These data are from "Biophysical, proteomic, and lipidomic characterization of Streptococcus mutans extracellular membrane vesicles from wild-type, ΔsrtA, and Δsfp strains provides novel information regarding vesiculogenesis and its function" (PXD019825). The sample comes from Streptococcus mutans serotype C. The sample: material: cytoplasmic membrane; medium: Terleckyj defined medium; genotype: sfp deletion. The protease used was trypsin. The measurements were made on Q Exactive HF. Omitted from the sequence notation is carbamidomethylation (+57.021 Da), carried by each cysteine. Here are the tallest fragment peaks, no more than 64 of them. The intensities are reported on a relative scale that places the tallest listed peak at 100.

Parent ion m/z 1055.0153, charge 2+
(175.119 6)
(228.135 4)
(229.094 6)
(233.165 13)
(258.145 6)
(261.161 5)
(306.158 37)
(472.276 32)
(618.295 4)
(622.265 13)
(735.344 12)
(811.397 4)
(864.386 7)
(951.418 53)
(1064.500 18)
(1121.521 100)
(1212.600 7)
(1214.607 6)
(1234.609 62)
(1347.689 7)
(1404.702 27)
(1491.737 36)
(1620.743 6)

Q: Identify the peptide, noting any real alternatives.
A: IFNNESGLLGISELSNDMR
Assignment confidence: 0.99
Next best: none

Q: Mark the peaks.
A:
ion	m/z
y10	1121.521
y11	1234.609
y8	951.418
y2	306.158
y14	1491.737
y13	1404.702
y9	1064.500
a2	233.165
y5	622.265
y6	735.344
y12	1347.689
y7	864.386
int. NN	229.094
y1	175.119
int. SGL	258.145
b2	261.161
b5	618.295

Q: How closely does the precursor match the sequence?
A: Calc. m/z 1055.0177, error -2.3 ppm.